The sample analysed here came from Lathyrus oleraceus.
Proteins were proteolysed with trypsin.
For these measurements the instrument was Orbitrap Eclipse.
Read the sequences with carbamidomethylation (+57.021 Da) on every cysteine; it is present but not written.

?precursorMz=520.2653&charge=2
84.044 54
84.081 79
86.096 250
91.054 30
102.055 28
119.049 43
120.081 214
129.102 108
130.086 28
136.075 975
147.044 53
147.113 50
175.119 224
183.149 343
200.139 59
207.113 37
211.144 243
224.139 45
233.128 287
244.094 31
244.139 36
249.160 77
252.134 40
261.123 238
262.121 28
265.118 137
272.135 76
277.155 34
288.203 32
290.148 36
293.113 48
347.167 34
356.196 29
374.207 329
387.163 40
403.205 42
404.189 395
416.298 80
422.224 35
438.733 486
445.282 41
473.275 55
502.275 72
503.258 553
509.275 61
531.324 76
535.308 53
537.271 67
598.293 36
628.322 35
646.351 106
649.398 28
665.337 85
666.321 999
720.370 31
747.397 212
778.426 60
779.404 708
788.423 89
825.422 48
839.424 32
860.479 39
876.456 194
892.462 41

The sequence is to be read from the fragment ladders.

From precursor m/z 520.2653 and charge 2+, the neutral mass comes to 1038.516 Da.

y series | from C-terminus | start H2O + H+ (19.018):
y1 175.119: +156.101 = R
y2 290.148: +115.029 = a mass that would fit D
y3 347.167: +57.019 = G
y4 404.189: +57.022 = G
y5 503.258: +99.069 = V
y6 666.321: +163.063 = Y
y7 779.404: +113.083 = L/I
y8 876.456: +97.052 = P
Intact peptide (MH+) less the final y ion: 163.07 = Y

From a start of one proton (1.007), the b ions read from the N-terminal end:
b2 261.123: +260.116 = a mass that would fit L/I + M(+15.99), or P + Y
b3 374.207: +113.084 = L/I
b4 537.271: +163.064 = Y

From these steps alone: YPLYVGG{115.029}R. Any L could be I.

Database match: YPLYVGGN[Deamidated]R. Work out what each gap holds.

Gap 115.029 -> N[Deamidated] (115.027)
The whole peptide comes to 1038.513 Da, against 1038.516 measured.

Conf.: probable
Marked peaks:
* 86.096 = immonium L/I
* 136.075 = immonium Y
* 175.119 = y(1)
* 183.149 = int. PL-CO
* 211.144 = int. PL
* 233.128 = a(2)
* 249.160 = int. LY-CO
* 252.134 = y(5)++
* 261.123 = b(2)
* 272.135 = y(2)-H2O
* 277.155 = int. LY
* 290.148 = y(2)
* 347.167 = y(3)
* 356.196 = b(3)-H2O
* 374.207 = b(3)
* 387.163 = y(4)-NH3
* 404.189 = y(4)
* 438.733 = y(8)++
* 473.275 = int. PLYV
* 503.258 = y(5)
* 509.275 = a(4)
* 537.271 = b(4)
* 666.321 = y(6)
* 779.404 = y(7)
* 876.456 = y(8)